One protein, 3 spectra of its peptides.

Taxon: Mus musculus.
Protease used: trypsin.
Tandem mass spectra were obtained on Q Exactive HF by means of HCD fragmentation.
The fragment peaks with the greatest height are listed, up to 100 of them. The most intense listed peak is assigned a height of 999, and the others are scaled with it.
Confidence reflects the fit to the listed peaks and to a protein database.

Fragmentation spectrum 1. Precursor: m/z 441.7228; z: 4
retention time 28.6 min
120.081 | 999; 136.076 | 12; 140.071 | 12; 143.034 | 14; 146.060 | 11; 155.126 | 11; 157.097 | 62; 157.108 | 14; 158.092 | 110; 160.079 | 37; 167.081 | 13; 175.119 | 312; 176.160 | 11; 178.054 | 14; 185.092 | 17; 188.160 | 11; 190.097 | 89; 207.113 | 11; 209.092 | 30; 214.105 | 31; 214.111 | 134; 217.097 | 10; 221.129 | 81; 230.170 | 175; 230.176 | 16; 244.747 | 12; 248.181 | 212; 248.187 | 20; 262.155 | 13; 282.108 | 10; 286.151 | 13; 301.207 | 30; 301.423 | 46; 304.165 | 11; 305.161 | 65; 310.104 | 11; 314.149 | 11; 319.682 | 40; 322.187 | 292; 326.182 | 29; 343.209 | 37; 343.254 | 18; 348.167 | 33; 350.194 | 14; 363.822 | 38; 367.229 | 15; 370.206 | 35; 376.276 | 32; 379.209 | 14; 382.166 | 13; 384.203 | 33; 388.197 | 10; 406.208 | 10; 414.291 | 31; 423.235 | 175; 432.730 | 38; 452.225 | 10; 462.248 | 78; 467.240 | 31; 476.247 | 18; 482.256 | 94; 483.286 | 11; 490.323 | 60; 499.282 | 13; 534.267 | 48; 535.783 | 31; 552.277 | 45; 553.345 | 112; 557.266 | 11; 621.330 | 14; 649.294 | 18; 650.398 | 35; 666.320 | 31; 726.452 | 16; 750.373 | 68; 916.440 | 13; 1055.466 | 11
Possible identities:
1. (+229.16)-HDREPSFNETFR	99%
Peak labels: 120.081 -> immonium F; 175.119 -> y1; 322.187 -> y2; 423.235 -> y3; 230.170 -> cleaved tag; 158.092 -> y1-NH3; 482.256 -> b2; 750.373 -> b4-NH3; 305.161 -> y2-NH3; 157.097 -> PS-CO internal; 534.267 -> y4-H2O; 552.277 -> y4; 319.682 -> b3^2; 432.730 -> b5^2; 384.203 -> b4^2; 467.240 -> b6-H2O^2; 666.320 -> y5; 649.294 -> y5-NH3; 476.247 -> b6^2; 185.092 -> PS internal; 367.229 -> b1; 621.330 -> b3-NH3; 157.108 -> y1-H2O; 286.151 -> RE internal; 167.081 -> PS-H2O internal; 406.208 -> y3-NH3

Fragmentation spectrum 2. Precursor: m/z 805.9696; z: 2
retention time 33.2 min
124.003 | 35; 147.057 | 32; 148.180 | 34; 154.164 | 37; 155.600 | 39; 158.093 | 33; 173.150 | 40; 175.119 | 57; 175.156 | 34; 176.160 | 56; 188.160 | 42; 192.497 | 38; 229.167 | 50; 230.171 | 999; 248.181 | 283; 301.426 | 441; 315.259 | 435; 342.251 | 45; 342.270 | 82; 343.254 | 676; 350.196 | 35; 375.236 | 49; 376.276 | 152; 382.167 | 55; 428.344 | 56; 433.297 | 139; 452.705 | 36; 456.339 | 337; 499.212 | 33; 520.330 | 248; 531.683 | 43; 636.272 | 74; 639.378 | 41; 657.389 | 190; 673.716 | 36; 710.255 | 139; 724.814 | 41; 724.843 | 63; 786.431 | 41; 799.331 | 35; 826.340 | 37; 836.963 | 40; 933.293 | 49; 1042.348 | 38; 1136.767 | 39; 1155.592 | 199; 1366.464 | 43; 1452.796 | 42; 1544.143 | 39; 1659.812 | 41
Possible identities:
1. (+229.16)-ILPGGSAEHSGK(+229.16)	99%
Peak labels: 230.171 -> cleaved tag; 343.254 -> b1; 315.259 -> a1; 456.339 -> b2; 520.330 -> y3; 1155.592 -> y10; 657.389 -> y4; 376.276 -> y1; 433.297 -> y2; 428.344 -> a2; 639.378 -> y4-H2O; 786.431 -> y5; 499.212 -> PGGSAE internal

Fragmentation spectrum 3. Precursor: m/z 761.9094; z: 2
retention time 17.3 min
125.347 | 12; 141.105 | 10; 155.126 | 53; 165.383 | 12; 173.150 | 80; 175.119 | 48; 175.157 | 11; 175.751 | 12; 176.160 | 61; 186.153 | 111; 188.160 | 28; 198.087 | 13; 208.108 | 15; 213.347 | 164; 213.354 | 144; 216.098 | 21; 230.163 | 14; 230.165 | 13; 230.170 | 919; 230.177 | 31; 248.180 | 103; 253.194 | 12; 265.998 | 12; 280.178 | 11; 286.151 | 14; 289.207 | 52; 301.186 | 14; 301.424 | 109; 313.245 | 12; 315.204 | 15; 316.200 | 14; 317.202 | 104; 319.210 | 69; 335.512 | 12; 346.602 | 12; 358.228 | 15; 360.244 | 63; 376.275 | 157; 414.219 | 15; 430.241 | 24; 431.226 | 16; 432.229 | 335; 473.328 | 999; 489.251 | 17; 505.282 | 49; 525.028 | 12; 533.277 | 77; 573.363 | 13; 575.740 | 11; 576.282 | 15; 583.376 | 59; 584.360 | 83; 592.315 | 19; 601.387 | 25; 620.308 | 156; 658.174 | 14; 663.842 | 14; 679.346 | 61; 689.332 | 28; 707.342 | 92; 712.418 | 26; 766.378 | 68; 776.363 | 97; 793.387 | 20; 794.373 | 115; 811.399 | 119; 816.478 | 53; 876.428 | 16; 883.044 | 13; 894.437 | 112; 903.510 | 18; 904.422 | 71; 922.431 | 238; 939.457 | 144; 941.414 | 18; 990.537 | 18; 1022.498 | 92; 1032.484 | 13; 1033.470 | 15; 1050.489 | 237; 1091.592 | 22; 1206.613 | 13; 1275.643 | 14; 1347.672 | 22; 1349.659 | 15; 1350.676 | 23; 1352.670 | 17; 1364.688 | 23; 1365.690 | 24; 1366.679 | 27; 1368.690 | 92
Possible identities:
1. (+229.16)-SDTSSSQQPK(+229.16)	99%
Peak labels: 473.328 -> y2; 230.170 -> cleaved tag; 432.229 -> b2; 922.431 -> b7; 1050.489 -> b8; 376.275 -> y1; 620.308 -> b4; 794.373 -> b6; 894.437 -> a7; 317.202 -> b1; 776.363 -> b6-H2O; 1022.498 -> a8; 707.342 -> b5; 584.360 -> y3-NH3; 533.277 -> b3; 904.422 -> b7-H2O; 766.378 -> a6; 679.346 -> a5; 583.376 -> y3-H2O; 816.478 -> y5; 289.207 -> a1; 505.282 -> a3; 689.332 -> b5-H2O; 712.418 -> y4-NH3; 601.387 -> y3; 1091.592 -> y8; 216.098 -> SQ internal; 592.315 -> a4; 990.537 -> y7; 903.510 -> y6; 1033.470 -> b8-NH3; 414.219 -> b2-H2O; 198.087 -> SQ-H2O internal; 1206.613 -> y9; 1032.484 -> b8-H2O

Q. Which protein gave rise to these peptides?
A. Protein piccolo (Pclo, Q9QYX7).